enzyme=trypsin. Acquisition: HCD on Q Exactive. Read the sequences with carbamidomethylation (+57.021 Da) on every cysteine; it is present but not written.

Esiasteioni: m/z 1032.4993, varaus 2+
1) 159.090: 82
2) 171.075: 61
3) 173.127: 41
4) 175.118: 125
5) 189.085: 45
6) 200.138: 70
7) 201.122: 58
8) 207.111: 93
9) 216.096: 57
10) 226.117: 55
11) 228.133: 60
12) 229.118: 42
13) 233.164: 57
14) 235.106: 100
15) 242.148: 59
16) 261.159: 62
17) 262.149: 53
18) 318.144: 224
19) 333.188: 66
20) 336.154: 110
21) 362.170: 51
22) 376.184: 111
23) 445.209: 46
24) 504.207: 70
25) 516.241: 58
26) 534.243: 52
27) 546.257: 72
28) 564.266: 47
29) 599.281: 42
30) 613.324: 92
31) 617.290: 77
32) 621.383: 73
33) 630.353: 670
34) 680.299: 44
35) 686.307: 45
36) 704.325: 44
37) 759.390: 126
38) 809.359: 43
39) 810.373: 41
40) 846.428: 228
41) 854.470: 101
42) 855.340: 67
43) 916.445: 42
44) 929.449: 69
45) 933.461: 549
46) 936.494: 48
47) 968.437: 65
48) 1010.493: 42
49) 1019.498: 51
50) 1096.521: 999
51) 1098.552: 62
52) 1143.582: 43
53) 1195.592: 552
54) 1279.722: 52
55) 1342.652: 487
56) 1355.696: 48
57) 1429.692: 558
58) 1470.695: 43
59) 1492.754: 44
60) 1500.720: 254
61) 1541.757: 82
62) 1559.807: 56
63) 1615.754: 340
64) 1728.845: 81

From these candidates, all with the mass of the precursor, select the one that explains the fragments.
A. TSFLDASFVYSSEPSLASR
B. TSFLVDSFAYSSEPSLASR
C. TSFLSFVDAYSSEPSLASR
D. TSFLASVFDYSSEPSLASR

Which one? A, TSFLDASFVYSSEPSLASR.

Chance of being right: 99%
Ion assignments: 175.118 [y1+] | 262.149 [y2+] | 333.188 [y3+] | 630.353 [y6+] | 759.390 [y7+] | 846.428 [y8+] | 933.461 [y9+] | 1096.521 [y10+] | 1195.592 [y11+] | 1342.652 [y12+] | 1429.692 [y13+] | 1500.720 [y14+] | 1615.754 [y15+] | 1728.845 [y16+] | 189.085 [b2+] | 336.154 [b3+] | 564.266 [b5+] | 613.324 [y6-NH3+] | 916.445 [y9-NH3+] | 929.449 [y17-H2O++] | 171.075 [b2-H2O+] | 318.144 [b3-H2O+] | 546.257 [b5-H2O+] | 617.290 [b6-H2O+] | 704.325 [b7-H2O+] | 173.127 [internal-SL-CO] | 201.122 [internal-SL] | 207.111 [internal-SF-CO] | 229.118 [internal-LD] | 233.164 [internal-FL-CO] | 235.106 [internal-SF] | 261.159 [internal-FL] | 376.184 [internal-FLD]